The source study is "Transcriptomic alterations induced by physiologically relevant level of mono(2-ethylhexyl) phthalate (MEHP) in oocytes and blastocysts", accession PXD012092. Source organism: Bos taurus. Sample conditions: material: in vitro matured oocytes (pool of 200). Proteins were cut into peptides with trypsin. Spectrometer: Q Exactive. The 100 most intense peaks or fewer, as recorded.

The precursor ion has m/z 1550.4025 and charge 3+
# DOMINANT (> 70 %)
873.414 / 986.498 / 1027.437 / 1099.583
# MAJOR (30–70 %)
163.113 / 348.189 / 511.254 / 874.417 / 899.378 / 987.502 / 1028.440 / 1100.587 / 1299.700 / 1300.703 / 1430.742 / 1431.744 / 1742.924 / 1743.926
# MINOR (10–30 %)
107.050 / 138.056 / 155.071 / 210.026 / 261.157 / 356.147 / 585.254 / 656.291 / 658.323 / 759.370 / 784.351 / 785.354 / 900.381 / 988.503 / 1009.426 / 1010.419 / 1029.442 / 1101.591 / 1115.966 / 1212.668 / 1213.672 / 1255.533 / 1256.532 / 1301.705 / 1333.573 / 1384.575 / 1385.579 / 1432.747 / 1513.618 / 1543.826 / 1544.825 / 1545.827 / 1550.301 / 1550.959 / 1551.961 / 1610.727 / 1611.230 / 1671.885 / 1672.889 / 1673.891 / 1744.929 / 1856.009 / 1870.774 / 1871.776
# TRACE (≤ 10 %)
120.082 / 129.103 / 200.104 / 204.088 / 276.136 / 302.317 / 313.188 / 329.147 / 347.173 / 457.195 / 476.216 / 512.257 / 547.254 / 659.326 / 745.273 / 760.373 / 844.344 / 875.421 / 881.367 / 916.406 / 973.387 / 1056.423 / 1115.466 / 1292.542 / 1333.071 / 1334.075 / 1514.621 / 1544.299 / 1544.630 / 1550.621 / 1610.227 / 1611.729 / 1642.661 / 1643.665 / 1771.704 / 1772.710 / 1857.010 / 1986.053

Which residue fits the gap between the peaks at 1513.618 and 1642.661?
Gap: 129.043 | Match: glutamate (E) | Residue mass: 129.043

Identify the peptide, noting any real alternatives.
PEETQAQDQPMEEEEVETFAFQAEIAQLMSLIINTFYSNK
Confidence: 99%

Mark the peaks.
y2 at 261.157, y3 at 348.189, y4 at 511.254, y5 at 658.323, y6 at 759.370, y7 at 873.414, y8 at 986.498, y9 at 1099.583, y10 at 1212.668, y11 at 1299.700, y12 at 1430.742, y13 at 1543.826, y14 at 1671.885, y15 at 1742.924, y16 at 1856.009, b3 at 356.147, b4 at 457.195, b5 at 585.254, b6 at 656.291, b7 at 784.351, b8 at 899.378, b9 at 1027.437, b11 at 1255.533, b12 at 1384.575, b13 at 1513.618, b14 at 1642.661, b15 at 1771.704, b16 at 1870.774, y1-18 at 129.103, b8-18 at 881.367, b9-18 at 1009.426, internal QA at 200.104, internal FQ at 276.136, internal IAQ at 313.188, internal QAE at 329.147, internal AFQ at 347.173, internal FQAE at 476.216, internal PMEEEE at 745.273, imm F at 120.082, y4 13C at 512.257, y5 13C at 659.326, y6 13C at 760.373, b7 13C at 785.354, y7 13C at 874.417, y7 13C2 at 875.421, b8 13C at 900.381, y8 13C at 987.502, y8 13C2 at 988.503, b9 13C at 1028.440, b9 13C2 at 1029.442, y9 13C at 1100.587, y9 13C2 at 1101.591, y10 13C at 1213.672, b11 13C at 1256.532, y11 13C at 1300.703, y11 13C2 at 1301.705, b12 13C at 1385.579, y12 13C at 1431.744, y12 13C2 at 1432.747, b13 13C at 1514.621, y13 13C at 1544.825, y13 13C2 at 1545.827, b14 13C at 1643.665, y14 13C at 1672.889, y14 13C2 at 1673.891, y15 13C at 1743.926, y15 13C2 at 1744.929, b15 13C at 1772.710, y16 13C at 1857.010, b16 13C at 1871.776